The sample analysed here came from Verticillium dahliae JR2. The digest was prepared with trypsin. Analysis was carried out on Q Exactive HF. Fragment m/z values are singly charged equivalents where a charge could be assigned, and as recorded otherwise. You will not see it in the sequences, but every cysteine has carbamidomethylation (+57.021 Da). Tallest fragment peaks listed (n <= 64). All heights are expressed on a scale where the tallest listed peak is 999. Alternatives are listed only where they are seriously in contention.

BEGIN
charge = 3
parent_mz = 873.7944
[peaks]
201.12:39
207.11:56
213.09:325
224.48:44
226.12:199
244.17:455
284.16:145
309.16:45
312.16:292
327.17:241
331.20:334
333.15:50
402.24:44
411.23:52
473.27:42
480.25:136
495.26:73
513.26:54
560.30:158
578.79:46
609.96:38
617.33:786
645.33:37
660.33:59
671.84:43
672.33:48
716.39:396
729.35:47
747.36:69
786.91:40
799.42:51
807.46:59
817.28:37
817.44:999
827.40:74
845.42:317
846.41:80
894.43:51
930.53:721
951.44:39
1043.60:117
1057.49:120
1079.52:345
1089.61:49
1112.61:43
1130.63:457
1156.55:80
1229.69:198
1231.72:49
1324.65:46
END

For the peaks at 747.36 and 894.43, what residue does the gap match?
The gap comes to 147.07. The residue that fits is phenylalanine (F), residue mass 147.07.

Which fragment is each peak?
y2 at 244.17; y3 at 331.20; y4 at 402.24; y5 at 473.27; y6 at 560.30; y7 at 617.33; y8 at 716.39; y9 at 817.44; y10 at 930.53; y11 at 1043.60; y12 at 1130.63; b7 at 747.36; b8 at 894.43; b9 at 951.44; b10 at 1079.52; y12-H2O at 1112.61; b7-H2O at 729.35; a2 at 207.11; int. SL at 201.12; int. PD at 213.09; int. PQ at 226.12; int. PQT-H2O at 309.16; int. PDV at 312.16; int. PQT at 327.17; int. FGQ at 333.15; int. PQTSV at 513.26; int. PQTSVF at 660.33

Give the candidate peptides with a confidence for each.
AYPQTSVFGQPDVVSLLTVGSAASPK
Probability correct: 0.99

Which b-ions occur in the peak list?
b7, b8, b9 and b10.

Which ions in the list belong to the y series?
y2, y3, y4, y5, y6, y7, y8, y9, y10, y11 and y12.